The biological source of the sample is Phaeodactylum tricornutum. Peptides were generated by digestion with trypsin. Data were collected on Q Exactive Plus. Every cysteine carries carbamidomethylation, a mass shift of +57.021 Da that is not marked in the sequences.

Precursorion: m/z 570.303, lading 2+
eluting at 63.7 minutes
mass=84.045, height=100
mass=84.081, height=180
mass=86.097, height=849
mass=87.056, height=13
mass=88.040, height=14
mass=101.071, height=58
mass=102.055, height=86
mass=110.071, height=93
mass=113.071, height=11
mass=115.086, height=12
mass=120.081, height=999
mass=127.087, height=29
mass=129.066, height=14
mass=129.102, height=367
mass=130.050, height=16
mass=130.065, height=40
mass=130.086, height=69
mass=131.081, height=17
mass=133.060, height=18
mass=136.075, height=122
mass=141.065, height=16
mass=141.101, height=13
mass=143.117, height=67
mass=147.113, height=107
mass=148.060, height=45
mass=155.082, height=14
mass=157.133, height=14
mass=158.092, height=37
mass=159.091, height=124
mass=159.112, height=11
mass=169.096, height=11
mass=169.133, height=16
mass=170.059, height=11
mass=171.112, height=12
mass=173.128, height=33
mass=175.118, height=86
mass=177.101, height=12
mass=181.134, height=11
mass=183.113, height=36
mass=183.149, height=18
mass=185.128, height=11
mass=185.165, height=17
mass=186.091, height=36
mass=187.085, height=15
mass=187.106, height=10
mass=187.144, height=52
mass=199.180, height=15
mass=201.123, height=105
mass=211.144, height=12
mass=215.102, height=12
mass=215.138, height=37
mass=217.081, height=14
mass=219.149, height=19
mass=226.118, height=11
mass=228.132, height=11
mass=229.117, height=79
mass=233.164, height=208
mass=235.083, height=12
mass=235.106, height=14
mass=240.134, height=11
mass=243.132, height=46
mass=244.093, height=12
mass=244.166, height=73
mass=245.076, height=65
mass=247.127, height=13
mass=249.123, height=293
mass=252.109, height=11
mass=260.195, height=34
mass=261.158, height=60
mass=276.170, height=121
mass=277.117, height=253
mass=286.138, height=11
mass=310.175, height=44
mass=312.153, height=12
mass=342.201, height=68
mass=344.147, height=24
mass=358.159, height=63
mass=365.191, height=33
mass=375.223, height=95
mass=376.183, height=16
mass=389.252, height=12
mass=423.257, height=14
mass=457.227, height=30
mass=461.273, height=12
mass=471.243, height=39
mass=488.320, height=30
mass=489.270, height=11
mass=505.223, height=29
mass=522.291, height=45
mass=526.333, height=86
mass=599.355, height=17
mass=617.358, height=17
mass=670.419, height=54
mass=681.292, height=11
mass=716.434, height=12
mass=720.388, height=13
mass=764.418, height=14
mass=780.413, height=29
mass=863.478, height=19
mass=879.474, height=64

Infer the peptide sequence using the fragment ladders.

The precursor, m/z 570.303 with charge state 2+, has neutral mass 1138.591 Da.

y ions in order from the C-terminus, measured from water plus a proton (19.018):
y1 148.060: +129.042 = E
y2 247.127: +99.067 = V
y3 375.223: +128.096 = K
y4 522.291: +147.068 = F
y6 764.418: +242.127 = possibly E + L/I, or K + N
y7 863.478: +99.060 = V
Going from the last y ion to the whole peptide (MH+): 276.12 = possibly E + F

b series, read from the N-terminus, beginning at a proton (1.007):
b2 277.117: +276.110 = possibly E + F
b3 376.183: +99.066 = V
b4 505.223: +129.040 = E

The complement of y 522.291 lies 113.09 from b 505.223: L/I

That gives [276.110]VELFKVE; these steps do not settle the rest. I and L are not distinguished.

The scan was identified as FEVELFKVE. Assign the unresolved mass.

FE accounts for the 276.110 gap (calc. 276.111).
Whole peptide: calculated 1138.591 Da, measured 1138.591.

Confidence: almost certain, 99%
Interpreted peaks: 148.060 -> y1+, 247.127 -> y2+, 375.223 -> y3+, 522.291 -> y4+, 764.418 -> y6+, 863.478 -> y7+, 277.117 -> b2+, 376.183 -> b3+, 505.223 -> b4+, 130.050 -> y1-H2O+, 229.117 -> y2-H2O+, 617.358 -> y5-H2O+, 249.123 -> a2+, 215.138 -> internal-EL-CO, 233.164 -> internal-LF-CO, 243.132 -> internal-EL, 261.158 -> internal-LF, 276.170 -> internal-FK, 342.201 -> internal-VEL, 358.159 -> internal-EVE, 389.252 -> internal-LFK, 471.243 -> internal-EVEL, 488.320 -> internal-LFKV, 489.270 -> internal-VELF, 84.045 -> imm E-H2O, 84.081 -> imm K-NH3, 86.097 -> imm L/I, 102.055 -> imm E, 120.081 -> imm F